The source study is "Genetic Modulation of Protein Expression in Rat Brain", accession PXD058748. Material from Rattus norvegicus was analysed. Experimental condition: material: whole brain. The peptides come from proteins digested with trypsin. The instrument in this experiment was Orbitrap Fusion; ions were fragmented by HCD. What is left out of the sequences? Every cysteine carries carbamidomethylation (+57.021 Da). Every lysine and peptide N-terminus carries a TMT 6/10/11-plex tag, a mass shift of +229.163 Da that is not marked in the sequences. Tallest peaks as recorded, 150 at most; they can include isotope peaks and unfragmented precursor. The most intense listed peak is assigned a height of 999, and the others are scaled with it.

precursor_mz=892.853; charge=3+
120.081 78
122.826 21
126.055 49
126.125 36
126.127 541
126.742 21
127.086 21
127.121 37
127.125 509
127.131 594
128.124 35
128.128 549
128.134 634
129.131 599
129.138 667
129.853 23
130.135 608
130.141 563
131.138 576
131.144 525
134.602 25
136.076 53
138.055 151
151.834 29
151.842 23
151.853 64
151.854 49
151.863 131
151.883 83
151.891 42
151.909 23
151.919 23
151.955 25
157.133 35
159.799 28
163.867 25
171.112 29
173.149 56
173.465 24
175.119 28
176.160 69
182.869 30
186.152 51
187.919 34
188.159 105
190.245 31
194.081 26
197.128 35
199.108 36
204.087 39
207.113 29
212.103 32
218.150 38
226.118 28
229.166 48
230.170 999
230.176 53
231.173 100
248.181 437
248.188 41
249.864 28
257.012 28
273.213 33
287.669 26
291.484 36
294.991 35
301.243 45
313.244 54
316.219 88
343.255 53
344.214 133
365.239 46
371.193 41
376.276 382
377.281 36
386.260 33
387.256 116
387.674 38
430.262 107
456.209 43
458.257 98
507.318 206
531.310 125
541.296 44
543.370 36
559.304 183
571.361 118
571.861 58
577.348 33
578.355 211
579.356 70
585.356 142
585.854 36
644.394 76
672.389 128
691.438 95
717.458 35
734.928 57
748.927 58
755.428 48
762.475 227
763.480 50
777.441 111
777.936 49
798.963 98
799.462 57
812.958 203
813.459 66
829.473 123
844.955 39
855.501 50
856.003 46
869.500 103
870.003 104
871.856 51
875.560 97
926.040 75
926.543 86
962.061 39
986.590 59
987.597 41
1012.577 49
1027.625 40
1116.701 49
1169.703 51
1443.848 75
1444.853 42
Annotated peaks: 230.170 [cleaved tag]; 129.138 [reporter ion]; 128.134 [reporter ion]; 130.135 [reporter ion]; 129.131 [reporter ion]; 127.131 [reporter ion]; 131.138 [reporter ion]; 130.141 [reporter ion]; 128.128 [reporter ion]; 126.127 [reporter ion]; 131.144 [reporter ion]; 127.125 [reporter ion]; 376.276 [y1]; 762.475 [y5]; 578.355 [y3]; 507.318 [y2]; 559.304 [b3]; 344.214 [b1]; 672.389 [b4]; 531.310 [a3]; 430.262 [a2]; 231.173 [cleaved tag 13C]; 458.257 [b2]; 875.560 [y6]; 691.438 [y4]; 316.219 [a1]; 644.394 [a4]; 1443.848 [y12]; 579.356 [y3 13C]; 1169.703 [b7-CH4SO]; 763.480 [y5 13C]; 1116.701 [y9]; 755.428 [b5-CH4SO]; 541.296 [b3-H2O]; 456.209 [int PTEGA]; 1444.853 [y12 13C]; 371.193 [int EGAL]; 844.955 [b12 2+]; 127.121 [reporter ion]; 377.281 [y1 13C]; 126.125 [reporter ion]; 128.124 [reporter ion]
Best candidate: NNTLM(+15.99)GKPTEGALIALAMK - 99%
Elemental formula: C109[13C]12H209N26[15N]3O33S2
Monoisotopic mass: 2675.5323 Da
Explained intensity: 68%
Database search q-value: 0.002
Protein: Calcium-transporting ATPase type 2C member 1 (Atp2c1, Q64566)
Organism: Rattus norvegicus